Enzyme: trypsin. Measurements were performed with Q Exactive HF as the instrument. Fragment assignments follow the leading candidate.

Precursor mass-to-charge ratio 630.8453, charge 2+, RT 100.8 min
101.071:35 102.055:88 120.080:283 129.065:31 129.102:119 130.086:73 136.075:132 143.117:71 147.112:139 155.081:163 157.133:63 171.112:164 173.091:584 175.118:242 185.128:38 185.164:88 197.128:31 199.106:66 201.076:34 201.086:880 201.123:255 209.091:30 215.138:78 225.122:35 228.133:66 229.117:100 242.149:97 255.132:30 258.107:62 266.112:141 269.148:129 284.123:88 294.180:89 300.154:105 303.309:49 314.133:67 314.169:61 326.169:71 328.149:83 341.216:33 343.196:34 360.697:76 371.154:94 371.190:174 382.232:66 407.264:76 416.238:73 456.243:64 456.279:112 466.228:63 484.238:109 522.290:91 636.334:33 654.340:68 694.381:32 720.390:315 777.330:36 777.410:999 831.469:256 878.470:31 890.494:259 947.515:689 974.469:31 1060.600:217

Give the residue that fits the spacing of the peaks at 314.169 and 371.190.
gap=57.021; residue=glycine (G); residue mass=57.021

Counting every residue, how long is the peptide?
It has 12 residues.

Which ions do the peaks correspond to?
102.055 [imm. E], 120.080 [imm. F], 129.102 [y1-H2O], 130.086 [y1-NH3], 143.117 [int. LG-CO], 147.112 [y1], 155.081 [int. GP], 171.112 [int. LG], 173.091 [a2], 199.106 [int. PT], 201.086 [b2], 201.123 [int. DL-CO], 228.133 [int. GLG], 229.117 [int. DL], 294.180 [y2], 300.154 [int. ELG], 314.133 [int. PTD], 314.169 [b3], 341.216 [int. LGLG], 343.196 [a4], 360.697 [y6^2+], 371.154 [int. GPTD], 371.190 [b4], 407.264 [y3], 522.290 [y4], 720.390 [y6], 777.410 [y7], 890.494 [y8], 947.515 [y9], 1060.600 [y10]

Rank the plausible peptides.
AELGLGPTDLFK, 99%

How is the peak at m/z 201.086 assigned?
The peak at m/z 201.086 is the ion b2, which here means the first 2 residues (AE), charge 1+.